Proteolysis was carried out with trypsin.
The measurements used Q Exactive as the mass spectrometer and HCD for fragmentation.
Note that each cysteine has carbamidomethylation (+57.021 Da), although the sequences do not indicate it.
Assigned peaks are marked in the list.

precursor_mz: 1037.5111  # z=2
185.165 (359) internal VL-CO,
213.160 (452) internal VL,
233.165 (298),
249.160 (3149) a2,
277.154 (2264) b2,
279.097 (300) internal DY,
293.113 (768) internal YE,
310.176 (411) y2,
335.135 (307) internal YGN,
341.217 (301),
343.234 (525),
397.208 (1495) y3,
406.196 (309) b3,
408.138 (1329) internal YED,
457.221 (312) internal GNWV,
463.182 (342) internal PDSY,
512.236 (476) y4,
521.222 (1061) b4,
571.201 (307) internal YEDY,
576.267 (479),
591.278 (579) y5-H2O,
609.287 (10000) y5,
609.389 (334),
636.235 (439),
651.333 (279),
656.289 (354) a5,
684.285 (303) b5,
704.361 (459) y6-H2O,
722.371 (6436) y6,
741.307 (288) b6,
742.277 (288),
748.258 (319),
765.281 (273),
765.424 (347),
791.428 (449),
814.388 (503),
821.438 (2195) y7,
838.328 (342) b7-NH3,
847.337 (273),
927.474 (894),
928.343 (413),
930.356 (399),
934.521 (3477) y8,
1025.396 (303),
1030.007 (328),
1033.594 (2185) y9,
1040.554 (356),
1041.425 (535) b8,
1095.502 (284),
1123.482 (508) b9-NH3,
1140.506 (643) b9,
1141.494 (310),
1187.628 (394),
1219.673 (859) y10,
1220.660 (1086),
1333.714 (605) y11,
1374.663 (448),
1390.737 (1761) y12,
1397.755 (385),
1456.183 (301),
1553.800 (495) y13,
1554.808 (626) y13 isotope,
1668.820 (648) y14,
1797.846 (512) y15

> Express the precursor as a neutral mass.
2073.008 Da, where the mass equals 2 times (m/z − 1.00728).

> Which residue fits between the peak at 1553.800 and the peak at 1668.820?
Here the gap is 115.020, a match for aspartate (D) with its residue mass of 115.027.

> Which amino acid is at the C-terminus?
Lysine (K)

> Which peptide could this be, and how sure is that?
IYEDYGNWVLVLPDSYK (0.99)

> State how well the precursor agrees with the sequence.
Error -0.9 ppm vs. calculated m/z 1037.5120.

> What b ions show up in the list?
b2, b3, b4, b5, b6, b8 and b9.

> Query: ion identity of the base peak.
m/z 609.287 = y5; the last 5 residues (PDSYK), charge 1+.